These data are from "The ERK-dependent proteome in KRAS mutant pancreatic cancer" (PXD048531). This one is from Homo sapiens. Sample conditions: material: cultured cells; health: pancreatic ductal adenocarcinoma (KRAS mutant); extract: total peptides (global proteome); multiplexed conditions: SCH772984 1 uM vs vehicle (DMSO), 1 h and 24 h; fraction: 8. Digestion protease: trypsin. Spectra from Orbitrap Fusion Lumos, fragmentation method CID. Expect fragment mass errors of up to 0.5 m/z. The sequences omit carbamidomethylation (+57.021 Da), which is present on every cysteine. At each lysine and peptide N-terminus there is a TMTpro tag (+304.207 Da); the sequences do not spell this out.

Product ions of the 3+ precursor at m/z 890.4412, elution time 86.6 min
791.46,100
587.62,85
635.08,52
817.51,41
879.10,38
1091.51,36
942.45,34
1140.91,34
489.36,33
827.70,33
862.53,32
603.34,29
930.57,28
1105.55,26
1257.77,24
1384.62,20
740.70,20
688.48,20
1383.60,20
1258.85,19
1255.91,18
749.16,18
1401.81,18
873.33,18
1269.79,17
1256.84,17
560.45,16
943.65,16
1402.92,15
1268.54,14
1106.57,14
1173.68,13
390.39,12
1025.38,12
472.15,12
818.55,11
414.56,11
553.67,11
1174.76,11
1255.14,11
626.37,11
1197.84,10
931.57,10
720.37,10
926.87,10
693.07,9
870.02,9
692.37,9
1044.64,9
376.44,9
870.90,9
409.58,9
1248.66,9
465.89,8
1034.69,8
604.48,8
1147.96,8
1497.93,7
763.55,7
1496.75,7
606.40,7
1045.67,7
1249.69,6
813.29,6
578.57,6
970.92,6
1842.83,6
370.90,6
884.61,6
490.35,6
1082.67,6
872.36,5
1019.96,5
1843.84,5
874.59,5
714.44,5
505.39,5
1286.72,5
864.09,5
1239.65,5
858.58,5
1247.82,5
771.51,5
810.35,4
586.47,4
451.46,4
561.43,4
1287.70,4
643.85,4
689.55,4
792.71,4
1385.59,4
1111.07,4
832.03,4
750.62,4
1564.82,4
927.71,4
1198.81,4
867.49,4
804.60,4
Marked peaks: {"390.39": "y(3) +NTR", "603.34": "y(5) +NV", "370.90": "y(6)++ +H", "827.70": "y(7) +S", "942.45": "y(8) +D", "1105.55": "y(9) +Y", "1268.54": "y(10) +Y", "635.08": "y(10)++", "1383.60": "y(11) +D", "1496.75": "y(12) +L", "749.16": "y(12)++", "926.87": "y(15)++ +LNE", "560.45": "b(3) +AIA", "688.48": "b(4) +Q", "817.51": "b(5) +E", "930.57": "b(6) +L", "465.89": "b(6)++", "1044.64": "b(7) +N", "1173.68": "b(8) +E", "587.62": "b(8)++", "1286.72": "b(9) +L", "1401.81": "b(10) +D", "1564.82": "b(11) +Y", "1842.83": "b(13) +YD", "1140.91": "b(17)++", "1197.84": "b(18)++ +N", "810.35": "y(7)-NH3", "1269.79": "b(9)-NH3", "489.36": "y(4) or b(2)", "692.37": "y(11)++ or b(10)-H2O++", "561.43": "b(3) 13C", "604.48": "y(5) 13C", "689.55": "b(4) 13C", "818.55": "b(5) 13C", "931.57": "b(6) 13C", "943.65": "y(8) 13C", "1045.67": "b(7) 13C", "1106.57": "y(9) 13C", "1174.76": "b(8) 13C", "1287.70": "b(9) 13C", "1384.62": "y(11) 13C", "1402.92": "b(10) 13C", "1497.93": "y(12) 13C", "1843.84": "b(13) 13C"}
Proposed peptides:
#1 AIAQELNELDYYDSHNVNTR	0.99
Calculated monoisotopic mass: 2668.3054 Da; Mass error: -1.3 ppm; Measured neutral mass: 2668.302 Da; Specificity: one end was not made by the enzyme; Order taken from the database: A1-A3, N16-V17, T19-R20